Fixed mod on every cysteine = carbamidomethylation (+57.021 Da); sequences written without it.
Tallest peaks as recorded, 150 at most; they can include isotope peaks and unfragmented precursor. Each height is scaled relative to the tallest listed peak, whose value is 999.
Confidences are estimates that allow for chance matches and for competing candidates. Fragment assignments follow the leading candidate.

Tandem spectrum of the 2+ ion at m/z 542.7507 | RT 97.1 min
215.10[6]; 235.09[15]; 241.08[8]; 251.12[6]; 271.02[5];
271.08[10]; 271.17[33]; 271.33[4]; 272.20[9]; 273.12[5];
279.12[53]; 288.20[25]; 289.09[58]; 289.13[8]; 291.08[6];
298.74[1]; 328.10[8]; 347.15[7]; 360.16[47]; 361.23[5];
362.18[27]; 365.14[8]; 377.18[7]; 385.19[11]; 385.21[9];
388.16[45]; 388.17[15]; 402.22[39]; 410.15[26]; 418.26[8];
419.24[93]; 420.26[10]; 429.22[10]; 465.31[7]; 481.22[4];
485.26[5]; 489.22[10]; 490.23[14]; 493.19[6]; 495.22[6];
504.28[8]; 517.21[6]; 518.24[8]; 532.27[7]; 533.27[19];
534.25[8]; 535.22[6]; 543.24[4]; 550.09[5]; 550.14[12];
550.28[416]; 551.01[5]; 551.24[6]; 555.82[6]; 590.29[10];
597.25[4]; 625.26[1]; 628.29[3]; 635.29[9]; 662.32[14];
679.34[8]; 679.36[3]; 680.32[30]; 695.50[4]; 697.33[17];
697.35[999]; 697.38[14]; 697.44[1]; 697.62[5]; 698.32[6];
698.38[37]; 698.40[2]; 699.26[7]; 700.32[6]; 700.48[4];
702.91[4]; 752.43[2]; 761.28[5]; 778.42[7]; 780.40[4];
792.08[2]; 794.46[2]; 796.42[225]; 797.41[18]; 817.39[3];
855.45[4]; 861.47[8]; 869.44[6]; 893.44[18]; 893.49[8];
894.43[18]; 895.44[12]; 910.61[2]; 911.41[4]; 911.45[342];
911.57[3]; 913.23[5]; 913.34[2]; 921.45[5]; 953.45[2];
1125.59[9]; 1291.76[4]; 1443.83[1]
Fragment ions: y2 = 288.20; y3 = 419.24; y4 = 550.28; y5 = 697.35; y6 = 796.42; y7 = 911.45; b2 = 289.09; b3 = 388.16; b4 = 535.22; y2-NH3 = 271.17; y3-NH3 = 402.22; y4-H2O = 532.27; y5-NH3 = 680.32; y7-H2O = 893.44; y7-NH3 = 894.43; b2-H2O = 271.08; b4-H2O = 517.21; a3 = 360.16; int FM-CO = 251.12; int FM = 279.12; int FMM = 410.15; y7-NH3 isotope = 895.44
Best hit: [Acetyl]-MDVFMMIR 0.99
Chemical formula: C47H77N11O12S3 | Matched intensity: 81% | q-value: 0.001 | Residues the ladder does not order: I7-R8

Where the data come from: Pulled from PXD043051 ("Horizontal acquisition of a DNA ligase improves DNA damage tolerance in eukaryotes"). The sample was prepared from Adineta vaga. Recorded for this sample: material: whole animal soluble protein extract. The enzyme used for digestion was trypsin. Spectra were acquired on timsTOF Pro.